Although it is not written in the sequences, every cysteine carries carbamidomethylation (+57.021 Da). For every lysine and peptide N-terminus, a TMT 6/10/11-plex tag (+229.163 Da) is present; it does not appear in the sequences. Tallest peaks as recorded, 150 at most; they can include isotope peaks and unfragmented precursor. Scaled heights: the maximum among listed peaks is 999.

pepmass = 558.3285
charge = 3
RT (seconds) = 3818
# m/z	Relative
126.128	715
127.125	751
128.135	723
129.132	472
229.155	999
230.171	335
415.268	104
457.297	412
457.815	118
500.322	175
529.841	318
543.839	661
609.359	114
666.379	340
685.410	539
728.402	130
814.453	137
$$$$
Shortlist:
1. KQGGLGSMNIPL (confident)
Molecular formula: C68[13C]8H131N17[15N]2O20S; Calculated monoisotopic mass: 1671.9748 Da; Share of listed intensity explained: 77%; Backbone bonds with an ion: 6 of 11; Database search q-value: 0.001; Protein match: Peroxiredoxin-1 (prdx2, Q6DGJ6); Protein positions: 92-103; Specificity: one end was not made by the enzyme; Stretches of unproven order: K1-G4, L5-G6, P11-L12
Annotated peaks: 229.155 -> y2 | 415.268 -> b4++ | 500.322 -> b6++ | 543.839 -> b7++ | 609.359 -> b8++ | 666.379 -> b9++ | 230.171 -> cleaved tag | 126.128 -> reporter | 127.125 -> reporter | 128.135 -> reporter | 129.132 -> reporter

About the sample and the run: In terms of species, the sample is from Danio rerio. The sample: material: liver; time: 21 days exposure. Proteins were proteolysed with trypsin. Tandem mass spectra were obtained on Q Exactive.